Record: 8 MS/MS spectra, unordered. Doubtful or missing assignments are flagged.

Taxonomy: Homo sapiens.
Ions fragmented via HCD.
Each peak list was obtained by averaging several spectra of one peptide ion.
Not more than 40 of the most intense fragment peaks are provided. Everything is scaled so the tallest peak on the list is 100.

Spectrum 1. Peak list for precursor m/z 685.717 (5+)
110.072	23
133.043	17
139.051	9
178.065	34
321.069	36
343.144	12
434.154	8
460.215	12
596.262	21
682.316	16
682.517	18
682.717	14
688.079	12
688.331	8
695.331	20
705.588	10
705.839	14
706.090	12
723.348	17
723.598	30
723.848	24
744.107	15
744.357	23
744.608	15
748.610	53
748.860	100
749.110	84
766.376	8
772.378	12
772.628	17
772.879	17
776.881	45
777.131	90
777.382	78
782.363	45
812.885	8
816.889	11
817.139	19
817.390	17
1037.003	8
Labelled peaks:
110.07,Imm-H
133.04,a1
321.07,b2
434.15,b3
460.22,y8^2+
596.26,y5
682.32,parent-NH3^5+
682.52,parent-NH3^5+ isotope
682.72,parent-NH3^5+ 2nd isotope
695.33,y6
782.36,y7
Peptide: C(+57.02)C(+57.02)ITAAPYRGISC(+57.02)YRGLTGGFGSHSVC(+57.02)GGFR (60%)

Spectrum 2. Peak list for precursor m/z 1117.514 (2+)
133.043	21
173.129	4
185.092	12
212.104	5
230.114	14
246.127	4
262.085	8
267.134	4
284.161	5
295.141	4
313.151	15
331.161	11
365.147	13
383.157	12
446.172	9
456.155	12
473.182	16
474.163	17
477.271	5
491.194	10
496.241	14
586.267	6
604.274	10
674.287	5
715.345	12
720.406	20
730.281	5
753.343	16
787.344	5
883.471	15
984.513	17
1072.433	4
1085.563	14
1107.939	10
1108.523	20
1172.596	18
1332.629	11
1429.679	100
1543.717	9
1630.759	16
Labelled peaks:
133.04,Imm-C(cam)
212.10,b2-H2O
230.11,b2
262.09,int(TC(+57.02))
267.13,y2
313.15,b3-H2O
331.16,b3
446.17,int(PC(+57.02)ST)
473.18,b4-H2O
474.16,b4-NH3
477.27,y4
491.19,b4
586.27,b5-H2O
604.27,b5
674.29,b6-NH3
715.35,y12^2+
720.41,y6
787.34,b7-H2O
883.47,y7
984.51,y8
1085.56,y9
1108.52,parent-H2O^2+
1172.60,y10
1332.63,y11
1429.68,y12
1543.72,y13
1630.76,y14
Peptide: QTTC(+57.02)ISNPC(+57.02)STTYSRPLTF (99%)
PTMs: carbamidomethylation on C4 and carbamidomethylation on C9 | Formula: C94H148N26O33S2 | Monoisotopic mass: 2233.0144 Da | Matched intensity: 78% | Protein: Keratin-associated protein 11-1 (KRTAP11-1, Q8IUC1) | Order not fixed by the main ion series: Q1-T2, S14-R15, P16-L17, T18-F19

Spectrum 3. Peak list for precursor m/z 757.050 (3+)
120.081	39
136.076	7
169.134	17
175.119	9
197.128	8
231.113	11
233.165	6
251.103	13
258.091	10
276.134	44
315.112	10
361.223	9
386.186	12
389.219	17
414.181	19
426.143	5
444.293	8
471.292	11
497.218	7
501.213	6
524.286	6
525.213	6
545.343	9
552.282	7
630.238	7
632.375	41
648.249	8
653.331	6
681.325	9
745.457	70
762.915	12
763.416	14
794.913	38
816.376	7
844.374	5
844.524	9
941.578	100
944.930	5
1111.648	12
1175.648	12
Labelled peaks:
120.08,Imm-F
136.08,Imm-Y
169.13,int(PV-CO)
175.12,y1
197.13,int(PV)
258.09,int(PC(+57.02))
276.13,b3
315.11,int(PC(+57.02)G)
361.22,a4
389.22,b4
414.18,int(PC(+57.02)GV)
444.29,y4
471.29,y9^2+
501.21,int(PC(+57.02)GVS)
524.29,a5
545.34,y5
552.28,b5
632.38,y6
648.25,int(PC(+57.02)GVSM(+15.99))
653.33,a6
681.33,b6
745.46,y7
762.92,y15-CH4SO^2+
763.42,y15-CH4SO^2+ isotope
794.91,y15^2+
844.52,y8
941.58,y9
1111.65,y11-CH4SO
1175.65,y11
Peptide: GAFLYEPC(+57.02)GVSM(+15.99)PVLSTGVLR (99%)
PTMs: carbamidomethylation on C8 and oxidation on M12 | Formula: C101H161N25O30S2 | Monoisotopic mass: 2268.1283 Da | Matched intensity: 87% | Order not fixed by the main ion series: G1-F3, P7-V10, S11-M12, G18-L20

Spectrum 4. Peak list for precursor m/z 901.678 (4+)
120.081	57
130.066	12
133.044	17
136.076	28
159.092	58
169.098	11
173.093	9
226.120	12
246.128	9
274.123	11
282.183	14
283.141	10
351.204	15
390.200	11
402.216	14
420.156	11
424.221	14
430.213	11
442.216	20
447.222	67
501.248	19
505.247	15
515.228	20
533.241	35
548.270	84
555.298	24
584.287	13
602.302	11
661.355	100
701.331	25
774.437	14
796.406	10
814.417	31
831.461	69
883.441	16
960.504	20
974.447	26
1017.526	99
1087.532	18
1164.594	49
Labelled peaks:
120.08,Imm-F
133.04,Imm-C(cam)
136.08,Imm-Y
159.09,Imm-W
169.10,int(PA)
173.09,b2
226.12,int(PAG)
246.13,int(C(+57.02)L-CO)
274.12,int(C(+57.02)L)
282.18,int(LPA)
283.14,int(PAGG)
390.20,y3
420.16,b4
430.21,int(PAGGF)
442.22,int(C(+57.02)LPA)
447.22,y4
501.25,int(PAGGFA)
505.25,a5
515.23,b5-H2O
533.24,b5
548.27,y5
555.30,int(PALC(+57.02)L)
661.36,y6
701.33,b7
774.44,y7
796.41,b8-H2O
814.42,b8
831.46,y8
960.50,y9
974.45,b9
1017.53,y10
1087.53,b10
1164.59,y11
Peptide: ATSC(+57.02)LPALC(+57.02)LPAGGFATSYSGGGGWFGEGILTGNEK (90%)
PTMs: carbamidomethylation on C4 and carbamidomethylation on C9 | Formula: C159H239N41O51S2 | Monoisotopic mass: 3602.6810 Da | Matched intensity: 91% | Protein: Keratin, type I cuticular Ha5 (KRT35, Q92764) | Order not fixed by the main ion series: A1-T2, S3-C4, P6-A7, P11-W25, N34-K36

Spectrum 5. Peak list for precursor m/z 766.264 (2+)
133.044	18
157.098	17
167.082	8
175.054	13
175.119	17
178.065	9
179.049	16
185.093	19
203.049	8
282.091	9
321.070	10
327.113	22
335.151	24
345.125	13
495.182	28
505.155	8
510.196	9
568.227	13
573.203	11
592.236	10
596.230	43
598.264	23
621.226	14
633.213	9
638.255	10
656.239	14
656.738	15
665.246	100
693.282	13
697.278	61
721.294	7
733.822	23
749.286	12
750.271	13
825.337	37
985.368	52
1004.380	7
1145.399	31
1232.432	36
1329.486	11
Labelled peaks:
133.04,Imm-C(cam)
157.10,int(PS-CO)
167.08,int(PS-H2O)
175.05,a1
175.12,y1
185.09,int(PS)
203.05,b1
282.09,b2-H2O
321.07,int(C(+57.02)C(+57.02))
327.11,int(PSC(+57.02)-H2O)
335.15,y2
345.13,int(PSC(+57.02))
495.18,y3
505.16,int(PSC(+57.02)C(+57.02))
573.20,y8^2+
596.23,y4
633.21,int(PSC(+57.02)C(+57.02)Q)
656.24,y10-H2O^2+
656.74,y10-NH3^2+
665.25,y10^2+
697.28,y5
825.34,y6
985.37,y7
1145.40,y8
1232.43,y9
1329.49,y10
Peptide: (+42.01)-C(+57.02)PSC(+57.02)C(+57.02)QTTC(+57.02)C(+57.02)R (99%)
PTMs: acetylation on the N-terminus, carbamidomethylation on C1, carbamidomethylation on C4, carbamidomethylation on C5, carbamidomethylation on C9 and carbamidomethylation on C10 | Formula: C54H90N20O22S5 | Monoisotopic mass: 1530.5142 Da | Matched intensity: 78% | Order not fixed by the main ion series: none

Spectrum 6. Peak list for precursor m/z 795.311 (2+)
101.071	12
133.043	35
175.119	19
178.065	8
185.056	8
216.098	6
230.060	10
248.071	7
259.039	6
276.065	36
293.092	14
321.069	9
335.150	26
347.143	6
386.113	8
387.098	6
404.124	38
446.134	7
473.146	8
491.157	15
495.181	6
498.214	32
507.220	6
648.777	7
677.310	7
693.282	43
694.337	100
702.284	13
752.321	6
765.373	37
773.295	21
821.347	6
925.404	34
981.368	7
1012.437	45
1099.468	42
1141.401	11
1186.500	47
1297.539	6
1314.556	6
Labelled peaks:
101.07,Imm-Q
133.04,a1
175.12,y1
216.10,int(QS)
248.07,a2
276.07,b2
335.15,y2
386.11,b3-H2O
387.10,b3-NH3
404.12,b3
473.15,b4-H2O
491.16,b4
498.21,y3
648.78,y11-H2O^2+
677.31,y5-NH3
694.34,y5
765.37,y6
925.40,y7
1012.44,y8
1099.47,y9
1186.50,y10
1297.54,y11-NH3
1314.56,y11
Peptide: C(+57.02)DQSSSC(+57.02)APVYC(+57.02)R (99%)
PTMs: carbamidomethylation on C1, carbamidomethylation on C7 and carbamidomethylation on C12 | Formula: C61H96N20O24S3 | Monoisotopic mass: 1588.6068 Da | Matched intensity: 76% | Protein: Keratin-associated protein 9-4 (KRTAP9-4, Q9BYQ2) | Order not fixed by the main ion series: C1-D2, P9-V10

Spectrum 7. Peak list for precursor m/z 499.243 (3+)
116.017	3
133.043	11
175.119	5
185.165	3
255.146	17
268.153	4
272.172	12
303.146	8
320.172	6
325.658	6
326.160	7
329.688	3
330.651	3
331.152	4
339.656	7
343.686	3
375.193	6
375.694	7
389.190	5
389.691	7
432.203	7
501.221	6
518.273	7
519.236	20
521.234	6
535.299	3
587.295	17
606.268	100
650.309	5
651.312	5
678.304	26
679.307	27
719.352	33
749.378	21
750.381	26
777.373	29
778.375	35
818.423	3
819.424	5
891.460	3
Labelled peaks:
133.04,Imm-C(cam)
175.12,y1
255.15,y2-NH3
272.17,y2
303.15,b2-NH3
320.17,b2
330.65,b5-H2O^2+
339.66,b5^2+
389.19,b6^2+
432.20,y3
501.22,y4-H2O
518.27,b4
519.24,y4
606.27,y5
650.31,a5
678.30,b5
719.35,y6
749.38,a6
777.37,b6
818.42,y7
Peptide: YRPTC(+57.02)VISSC(+57.02)PR (99%)
PTMs: carbamidomethylation on C5 and carbamidomethylation on C10 | Formula: C62H102N20O19S2 | Monoisotopic mass: 1494.7072 Da | Matched intensity: 65% | Order not fixed by the main ion series: Y1-R2, P3-T4

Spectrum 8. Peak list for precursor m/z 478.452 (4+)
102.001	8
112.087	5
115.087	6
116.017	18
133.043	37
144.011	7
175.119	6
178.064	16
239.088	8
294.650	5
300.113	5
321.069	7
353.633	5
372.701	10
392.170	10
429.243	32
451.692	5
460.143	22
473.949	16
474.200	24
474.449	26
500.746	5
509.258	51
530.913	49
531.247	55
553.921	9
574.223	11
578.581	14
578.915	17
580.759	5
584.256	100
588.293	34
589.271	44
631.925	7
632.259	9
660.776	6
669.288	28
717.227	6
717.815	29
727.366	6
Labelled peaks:
112.09,Imm-R-NH3
133.04,a1
175.12,y1
239.09,b3^2+
294.65,y5^2+
321.07,b2
372.70,y6^2+
392.17,y3
429.24,y7^2+
460.14,b3-NH3
473.95,parent-H2O^4+
474.20,parent-H2O^4+ isotope
474.45,parent-H2O^4+ 2nd isotope
500.75,y8-NH3^2+
509.26,y8^2+
530.91,y12^3+
531.25,y12^3+ isotope
574.22,b4
580.76,y9-NH3^2+
584.26,y13^3+
588.29,y5
589.27,y9^2+
660.78,y10-NH3^2+
669.29,y10^2+
717.23,b5-NH3
717.82,y11^2+
727.37,y6-NH3
Peptide: C(+57.02)C(+57.02)RPC(+57.02)C(+57.02)C(+57.02)LRPVC(+57.02)GR (99%)
PTMs: carbamidomethylation on C1, carbamidomethylation on C2, carbamidomethylation on C5, carbamidomethylation on C6, carbamidomethylation on C7 and carbamidomethylation on C12 | Formula: C71H123N29O21S6 | Monoisotopic mass: 1909.7773 Da | Matched intensity: 83% | Order not fixed by the main ion series: P10-V11, C12-G13